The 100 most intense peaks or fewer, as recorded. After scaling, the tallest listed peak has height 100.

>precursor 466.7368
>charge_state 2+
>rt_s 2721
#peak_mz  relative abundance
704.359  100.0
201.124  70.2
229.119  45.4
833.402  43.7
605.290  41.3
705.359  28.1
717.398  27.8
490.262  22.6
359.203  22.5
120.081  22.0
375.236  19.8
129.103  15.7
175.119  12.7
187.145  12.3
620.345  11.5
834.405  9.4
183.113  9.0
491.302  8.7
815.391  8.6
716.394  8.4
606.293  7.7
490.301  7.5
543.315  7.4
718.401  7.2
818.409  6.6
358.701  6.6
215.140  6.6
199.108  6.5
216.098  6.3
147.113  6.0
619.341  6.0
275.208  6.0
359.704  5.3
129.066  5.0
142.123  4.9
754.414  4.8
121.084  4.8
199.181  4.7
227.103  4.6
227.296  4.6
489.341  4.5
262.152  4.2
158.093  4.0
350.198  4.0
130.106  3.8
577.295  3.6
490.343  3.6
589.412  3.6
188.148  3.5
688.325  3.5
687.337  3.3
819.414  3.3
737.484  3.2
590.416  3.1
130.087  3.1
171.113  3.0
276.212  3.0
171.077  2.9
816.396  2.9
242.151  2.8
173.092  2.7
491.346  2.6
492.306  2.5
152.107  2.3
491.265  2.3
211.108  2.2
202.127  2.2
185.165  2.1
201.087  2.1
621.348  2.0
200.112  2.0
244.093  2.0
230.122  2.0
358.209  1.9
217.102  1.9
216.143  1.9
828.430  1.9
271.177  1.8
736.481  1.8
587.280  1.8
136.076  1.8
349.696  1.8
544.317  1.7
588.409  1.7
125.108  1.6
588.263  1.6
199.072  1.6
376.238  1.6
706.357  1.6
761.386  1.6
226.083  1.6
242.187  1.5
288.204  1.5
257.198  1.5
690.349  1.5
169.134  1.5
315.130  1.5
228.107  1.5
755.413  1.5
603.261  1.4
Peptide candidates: {"VEVDDSLR": "99%"}
Mods: none; Molecular formula: C38H65N11O16; Matched intensity: 55%; Bond coverage: 7 of 7; Precursor neutral mass: 931.459 Da; Order taken from the database: none
Annotation: 175.119 (y1) | 288.204 (y2) | 375.236 (y3) | 490.262 (y4) | 605.290 (y5) | 704.359 (y6) | 833.402 (y7) | 229.119 (b2) | 158.093 (y1-NH3) | 271.177 (y2-NH3) | 358.209 (y3-NH3) | 587.280 (y5-H2O) | 588.263 (y5-NH3) | 687.337 (y6-NH3) | 815.391 (y7-H2O) | 211.108 (b2-H2O) | 201.124 (a2) | 202.127 (a2 isotope) | 230.122 (b2 isotope) | 376.238 (y3 isotope) | 491.265 (y4 isotope) | 606.293 (y5 isotope) | 705.359 (y6 isotope) | 706.357 (y6 2nd isotope) | 816.396 (y7-H2O isotope) | 834.405 (y7 isotope)

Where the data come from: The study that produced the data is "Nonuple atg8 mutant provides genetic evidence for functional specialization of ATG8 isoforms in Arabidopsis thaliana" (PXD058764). Sample organism: Arabidopsis thaliana. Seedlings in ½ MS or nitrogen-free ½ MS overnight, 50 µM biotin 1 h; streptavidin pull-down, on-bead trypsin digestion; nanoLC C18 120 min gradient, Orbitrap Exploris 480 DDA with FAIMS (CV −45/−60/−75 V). Experimental condition: strain: Col-0; material: seedlings, 7-day-old; extract: streptavidin pull-down of biotinylated proteins, on-bead trypsin digest. enzyme=trypsin. Run on Orbitrap Exploris 480, fragmented with HCD.